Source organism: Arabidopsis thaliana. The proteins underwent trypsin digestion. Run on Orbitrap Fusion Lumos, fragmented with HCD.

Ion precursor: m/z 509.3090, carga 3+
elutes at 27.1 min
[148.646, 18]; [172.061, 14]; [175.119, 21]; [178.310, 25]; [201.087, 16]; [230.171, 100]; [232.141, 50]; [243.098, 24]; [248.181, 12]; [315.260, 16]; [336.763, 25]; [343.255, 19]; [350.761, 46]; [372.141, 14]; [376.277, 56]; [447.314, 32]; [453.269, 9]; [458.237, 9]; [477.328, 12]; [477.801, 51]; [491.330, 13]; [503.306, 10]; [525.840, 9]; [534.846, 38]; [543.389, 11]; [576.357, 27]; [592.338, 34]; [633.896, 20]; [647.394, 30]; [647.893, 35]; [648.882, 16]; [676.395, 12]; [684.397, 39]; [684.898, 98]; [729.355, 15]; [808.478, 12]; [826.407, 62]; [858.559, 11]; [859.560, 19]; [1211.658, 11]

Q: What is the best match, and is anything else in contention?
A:
1. [+229.1629]-IK[+229.1629]PPSSPEGR (almost certain)

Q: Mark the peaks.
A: 230.171 -> cleaved tag | 826.407 -> y8 | 232.141 -> y2 | 350.761 -> b2^2+ | 534.846 -> b6^2+ | 647.893 -> b8^2+ | 592.338 -> y9^2+ | 175.119 -> y1 | 343.255 -> b1 | 315.260 -> a1 | 729.355 -> y7 | 491.330 -> b5^2+ | 503.306 -> precursor-H2O^3+ | 458.237 -> y4 | 525.840 -> b6-H2O^2+

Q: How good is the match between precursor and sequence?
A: The theoretical m/z is 509.3083, which gives an error of +1.4 ppm.

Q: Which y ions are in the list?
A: y1, y2, y4, y7, y8 and y9.

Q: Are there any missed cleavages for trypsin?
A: Count: 0.

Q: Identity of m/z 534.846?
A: Ion b6^2+ is the peak at m/z 534.846: the first 6 residues (IKPPSS), charge 2+.